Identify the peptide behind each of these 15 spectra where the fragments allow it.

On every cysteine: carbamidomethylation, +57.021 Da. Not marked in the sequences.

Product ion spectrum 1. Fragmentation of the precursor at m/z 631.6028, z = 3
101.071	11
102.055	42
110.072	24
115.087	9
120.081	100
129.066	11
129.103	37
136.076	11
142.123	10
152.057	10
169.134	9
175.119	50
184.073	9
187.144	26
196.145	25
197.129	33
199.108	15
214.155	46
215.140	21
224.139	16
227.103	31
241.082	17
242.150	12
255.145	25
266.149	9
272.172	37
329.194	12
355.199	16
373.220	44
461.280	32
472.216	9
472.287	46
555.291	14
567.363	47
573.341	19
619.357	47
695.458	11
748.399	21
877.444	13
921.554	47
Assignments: 120.081 (Imm-F), 175.119 (y1), 619.357 (y5), 472.287 (y4), 373.220 (y3), 102.055 (Imm-E), 272.172 (y2), 197.129 (b2-H2O), 187.144 (a2), 255.145 (y2-NH3), 748.399 (y6), 215.140 (b2), 199.108 (int(TP)), 877.444 (y7), 101.071 (Imm-Q)
Peptide: ITFDDS(ph)EQEEFVTPR 95%; alternatively IT(ph)FDDSEQEEFVTPR 5%
Calculated mass: 1891.7877 Da; Backbone bonds with an ion: 8 of 14

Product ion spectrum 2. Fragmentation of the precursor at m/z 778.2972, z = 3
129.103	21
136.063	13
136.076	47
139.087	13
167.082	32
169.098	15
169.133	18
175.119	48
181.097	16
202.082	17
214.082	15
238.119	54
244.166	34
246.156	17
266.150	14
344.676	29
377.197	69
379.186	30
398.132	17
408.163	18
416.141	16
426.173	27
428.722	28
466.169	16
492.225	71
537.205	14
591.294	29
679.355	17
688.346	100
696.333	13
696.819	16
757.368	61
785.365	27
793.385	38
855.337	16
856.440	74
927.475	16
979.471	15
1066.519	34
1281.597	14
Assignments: no ion series assigned
Peptide: unassigned

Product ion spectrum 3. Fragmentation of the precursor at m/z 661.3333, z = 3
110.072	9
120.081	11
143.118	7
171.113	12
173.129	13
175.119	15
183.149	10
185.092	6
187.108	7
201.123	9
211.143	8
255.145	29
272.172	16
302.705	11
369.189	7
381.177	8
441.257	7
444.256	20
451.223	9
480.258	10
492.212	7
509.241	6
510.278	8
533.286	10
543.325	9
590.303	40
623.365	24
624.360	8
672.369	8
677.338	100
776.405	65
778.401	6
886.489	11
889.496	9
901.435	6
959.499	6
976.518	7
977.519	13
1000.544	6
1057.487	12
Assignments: 677.338 (y6), 776.405 (y7), 590.303 (y5), 255.145 (y2-NH3), 623.365 (b7-H3PO4), 272.172 (y2), 175.119 (y1), 173.129 (int(SI-CO)), 171.113 (b2), 120.081 (Imm-F), 533.286 (y4), 889.496 (y8), 201.123 (int(SI)), 451.223 (b9-H2O++), 624.360 (b7-H3PO4 isotope), 976.518 (y9), 369.189 (y3-NH3), 187.108 (int(VS)), 143.118 (a2), 441.257 (b5), 959.499 (y9-NH3), 901.435 (b9-H2O)
Peptide: LGGGRIS(ph)PTSSIVSGFNPR 90%
Calculated mass: 1980.9782 Da; Backbone bonds with an ion: 10 of 18

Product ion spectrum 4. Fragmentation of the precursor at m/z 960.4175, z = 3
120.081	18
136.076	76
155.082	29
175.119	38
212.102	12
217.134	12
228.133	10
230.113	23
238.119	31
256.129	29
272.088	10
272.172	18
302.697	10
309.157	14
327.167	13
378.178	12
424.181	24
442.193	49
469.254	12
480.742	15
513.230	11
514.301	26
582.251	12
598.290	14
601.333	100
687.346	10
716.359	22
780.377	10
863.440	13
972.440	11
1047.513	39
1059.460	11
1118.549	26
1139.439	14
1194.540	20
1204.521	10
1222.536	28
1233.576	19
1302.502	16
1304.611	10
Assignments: 601.333 (y5), 136.076 (Imm-Y), 442.193 (int(PGTAD)), 1047.513 (y9), 175.119 (y1), 238.119 (int(PGT-H2O)), 155.082 (int(PG)), 256.129 (int(PGT)), 1222.536 (b11-H3PO4), 1118.549 (y10), 514.301 (y4), 230.113 (int(TQ)), 716.359 (y6), 1233.576 (y11), 120.081 (Imm-F), 1302.502 (b11-H2O), 480.742 (y8++), 1139.439 (b10-H2O), 598.290 (b5-H2O), 327.167 (int(PGTA)), 863.440 (y7), 212.102 (int(TQ-H2O)), 469.254 (b4-H2O), 1059.460 (b10-H3PO4), 972.440 (b9-H3PO4), 513.230 (int(PGTADA)), 780.377 (y15++), 687.346 (b6), 1304.611 (y12)
Peptide: RTQTEATS(ph)DSYPGTADASPFDSPLER 40%; alternatively RTQTEAT(ph)SDSYPGTADASPFDSPLER 30%; alternatively RT(ph)QTEATSDSYPGTADASPFDSPLER 10%; alternatively RTQT(ph)EATSDSYPGTADASPFDSPLER 10%

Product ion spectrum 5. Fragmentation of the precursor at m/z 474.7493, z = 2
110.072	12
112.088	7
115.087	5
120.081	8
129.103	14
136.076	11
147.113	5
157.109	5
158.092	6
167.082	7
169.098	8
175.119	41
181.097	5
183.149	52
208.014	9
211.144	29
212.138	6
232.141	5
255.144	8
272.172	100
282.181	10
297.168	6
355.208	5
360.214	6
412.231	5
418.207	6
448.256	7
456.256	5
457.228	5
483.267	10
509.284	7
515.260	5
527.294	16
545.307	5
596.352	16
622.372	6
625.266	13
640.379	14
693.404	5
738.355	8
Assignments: 272.172 (y2), 183.149 (a2), 175.119 (y1), 211.144 (b2), 527.294 (y5-H3PO4), 640.379 (y6-H3PO4), 625.266 (y5), 282.181 (int(PLA)), 738.355 (y6), 255.144 (y2-NH3), 112.088 (Imm-R-NH3), 418.207 (y7++), 158.092 (y1-NH3), 355.208 (y3-H3PO4), 157.109 (y1-H2O), 456.256 (y4-H3PO4)
Peptide: LPLATT(ph)PR 98%
Calculated mass: 947.4841 Da; Backbone bonds with an ion: 5 of 7

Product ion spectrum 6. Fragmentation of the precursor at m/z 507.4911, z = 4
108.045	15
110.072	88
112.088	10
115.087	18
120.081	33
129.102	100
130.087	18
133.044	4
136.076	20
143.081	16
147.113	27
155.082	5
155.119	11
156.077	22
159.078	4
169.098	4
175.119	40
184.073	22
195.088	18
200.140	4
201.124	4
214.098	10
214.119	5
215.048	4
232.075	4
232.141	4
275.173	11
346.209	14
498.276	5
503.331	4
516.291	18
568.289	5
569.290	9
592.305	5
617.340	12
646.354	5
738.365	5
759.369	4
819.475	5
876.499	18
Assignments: no ion series assigned
Peptide: unknown

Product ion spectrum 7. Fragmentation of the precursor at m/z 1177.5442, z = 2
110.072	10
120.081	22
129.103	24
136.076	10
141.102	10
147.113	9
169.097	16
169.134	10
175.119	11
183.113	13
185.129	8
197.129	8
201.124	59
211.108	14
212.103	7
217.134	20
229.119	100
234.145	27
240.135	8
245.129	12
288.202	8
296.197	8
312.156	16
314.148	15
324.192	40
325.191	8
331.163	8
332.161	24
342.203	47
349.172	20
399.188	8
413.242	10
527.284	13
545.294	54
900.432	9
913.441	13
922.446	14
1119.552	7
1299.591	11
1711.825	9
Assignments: no ion series assigned
Peptide: none found

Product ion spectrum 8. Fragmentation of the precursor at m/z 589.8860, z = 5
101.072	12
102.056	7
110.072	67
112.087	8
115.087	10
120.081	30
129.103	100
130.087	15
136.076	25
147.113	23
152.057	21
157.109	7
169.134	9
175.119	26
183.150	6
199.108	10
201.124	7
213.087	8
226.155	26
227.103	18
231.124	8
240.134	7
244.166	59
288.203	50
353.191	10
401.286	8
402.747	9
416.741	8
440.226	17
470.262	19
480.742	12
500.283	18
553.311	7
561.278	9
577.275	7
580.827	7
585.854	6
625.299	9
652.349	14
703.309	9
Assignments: no ion series assigned
Peptide: not identified

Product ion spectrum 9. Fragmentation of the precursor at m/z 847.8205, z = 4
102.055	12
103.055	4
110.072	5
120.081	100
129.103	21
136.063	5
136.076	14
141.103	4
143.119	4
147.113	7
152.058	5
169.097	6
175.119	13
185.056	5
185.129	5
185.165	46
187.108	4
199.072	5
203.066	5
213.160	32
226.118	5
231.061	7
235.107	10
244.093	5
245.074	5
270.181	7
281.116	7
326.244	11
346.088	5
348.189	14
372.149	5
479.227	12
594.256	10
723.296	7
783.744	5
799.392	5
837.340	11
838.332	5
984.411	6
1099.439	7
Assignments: no ion series assigned
Peptide: unassigned

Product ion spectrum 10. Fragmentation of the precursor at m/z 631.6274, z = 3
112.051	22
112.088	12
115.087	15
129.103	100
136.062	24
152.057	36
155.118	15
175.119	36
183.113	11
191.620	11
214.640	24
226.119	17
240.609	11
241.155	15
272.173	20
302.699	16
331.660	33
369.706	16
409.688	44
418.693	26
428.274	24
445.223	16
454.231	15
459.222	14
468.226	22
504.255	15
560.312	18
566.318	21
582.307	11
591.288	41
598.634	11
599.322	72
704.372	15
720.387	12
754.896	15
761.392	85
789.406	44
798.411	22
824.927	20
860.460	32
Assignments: 761.392 (y8), 591.288 (y6), 175.119 (y1), 331.660 (b5-H3PO4++), 860.460 (y9), 418.693 (b7-H3PO4++), 468.226 (b8-H3PO4++), 704.372 (y7), 504.255 (y5), 241.155 (b4-H3PO4++), 112.088 (Imm-R-NH3), 240.609 (b3++), 191.620 (b3-H3PO4++)
Peptide: RRS(ph)VT(ph)SSVVGLSNGSAR 40%; alternatively RRS(ph)VTSS(ph)VVGLSNGSAR 35%; alternatively RRS(ph)VTS(ph)SVVGLSNGSAR 15%

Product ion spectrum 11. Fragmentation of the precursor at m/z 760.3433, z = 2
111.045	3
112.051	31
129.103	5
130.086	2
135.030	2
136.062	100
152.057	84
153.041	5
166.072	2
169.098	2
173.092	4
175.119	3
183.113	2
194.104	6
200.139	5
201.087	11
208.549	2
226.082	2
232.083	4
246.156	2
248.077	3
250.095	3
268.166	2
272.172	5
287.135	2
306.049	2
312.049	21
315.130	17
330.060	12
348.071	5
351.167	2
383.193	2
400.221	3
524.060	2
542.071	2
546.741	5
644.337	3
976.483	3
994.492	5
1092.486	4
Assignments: no ion series assigned
Peptide: no reliable match

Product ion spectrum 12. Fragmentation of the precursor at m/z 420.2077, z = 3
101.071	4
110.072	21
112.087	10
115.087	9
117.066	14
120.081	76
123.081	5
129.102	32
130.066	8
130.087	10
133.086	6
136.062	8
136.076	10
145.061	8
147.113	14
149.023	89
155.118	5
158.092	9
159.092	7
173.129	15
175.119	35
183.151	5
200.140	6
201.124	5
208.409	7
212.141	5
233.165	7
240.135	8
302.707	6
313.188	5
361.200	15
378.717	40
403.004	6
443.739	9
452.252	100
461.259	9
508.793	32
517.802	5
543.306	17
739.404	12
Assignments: 452.252 (y7-H3PO4++), 120.081 (Imm-F), 378.717 (y6-H3PO4++), 175.119 (y1), 508.793 (y8-H3PO4++), 543.306 (y4-H3PO4), 361.200 (y2), 173.129 (int(SL-CO)), 117.066 (a2), 112.087 (Imm-R-NH3), 158.092 (y1-NH3), 240.135 (b3-H2O), 145.061 (b2), 159.092 (Imm-W), 201.124 (int(SL))
Peptide: GSLFGRLS(ph)WR 99%
Calculated mass: 1257.6020 Da; Backbone bonds with an ion: 3 of 9

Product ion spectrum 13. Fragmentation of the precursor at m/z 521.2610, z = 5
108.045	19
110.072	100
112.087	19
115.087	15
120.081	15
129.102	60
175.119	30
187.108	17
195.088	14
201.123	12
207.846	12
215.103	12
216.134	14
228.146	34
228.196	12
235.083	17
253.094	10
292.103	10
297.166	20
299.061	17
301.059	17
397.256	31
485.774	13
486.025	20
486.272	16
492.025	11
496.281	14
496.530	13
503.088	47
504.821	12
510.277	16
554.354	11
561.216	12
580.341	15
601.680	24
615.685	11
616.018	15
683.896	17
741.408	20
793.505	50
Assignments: no ion series assigned
Peptide: no peptide assigned

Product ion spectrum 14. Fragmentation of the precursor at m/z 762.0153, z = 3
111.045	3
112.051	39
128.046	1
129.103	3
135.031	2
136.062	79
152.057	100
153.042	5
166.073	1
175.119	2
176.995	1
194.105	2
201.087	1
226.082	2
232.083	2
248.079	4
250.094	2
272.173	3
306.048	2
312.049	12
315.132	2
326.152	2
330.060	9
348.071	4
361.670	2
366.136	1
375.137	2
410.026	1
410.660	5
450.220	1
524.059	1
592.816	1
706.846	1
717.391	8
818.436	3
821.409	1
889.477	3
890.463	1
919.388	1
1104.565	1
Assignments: no ion series assigned
Peptide: unidentified

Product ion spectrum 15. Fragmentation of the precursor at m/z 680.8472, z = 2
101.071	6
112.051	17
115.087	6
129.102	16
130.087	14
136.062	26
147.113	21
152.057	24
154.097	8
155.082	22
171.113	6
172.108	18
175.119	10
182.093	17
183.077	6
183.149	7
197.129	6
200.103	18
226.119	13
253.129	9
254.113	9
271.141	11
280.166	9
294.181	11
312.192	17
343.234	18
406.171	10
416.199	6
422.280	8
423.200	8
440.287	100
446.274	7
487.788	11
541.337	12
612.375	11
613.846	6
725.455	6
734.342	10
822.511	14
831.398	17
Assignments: 440.287 (y4), 147.113 (y1), 343.234 (y3), 200.103 (b2), 172.108 (a2), 182.093 (b2-H2O), 129.102 (y1-H2O), 822.511 (y8), 130.087 (y1-NH3), 541.337 (y5), 271.141 (b3), 294.181 (int(PPV)), 612.375 (y6), 254.113 (b3-NH3), 253.129 (b3-H2O), 422.280 (y4-H2O), 101.071 (a1), 197.129 (int(PV)), 183.077 (b2-NH3), 725.455 (y7)
Peptide: QAATS(ph)PLATPPVK 95%
Calculated mass: 1359.6799 Da; Backbone bonds with an ion: 9 of 12

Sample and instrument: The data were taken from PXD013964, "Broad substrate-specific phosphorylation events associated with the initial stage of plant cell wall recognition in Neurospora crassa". The sample was prepared from Neurospora crassa. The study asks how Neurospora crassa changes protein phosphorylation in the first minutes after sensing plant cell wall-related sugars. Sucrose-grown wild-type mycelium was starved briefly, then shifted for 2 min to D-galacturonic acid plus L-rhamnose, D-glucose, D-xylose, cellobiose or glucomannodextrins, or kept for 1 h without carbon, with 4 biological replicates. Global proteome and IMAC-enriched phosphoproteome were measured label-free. Instrument for these spectra: Q Exactive.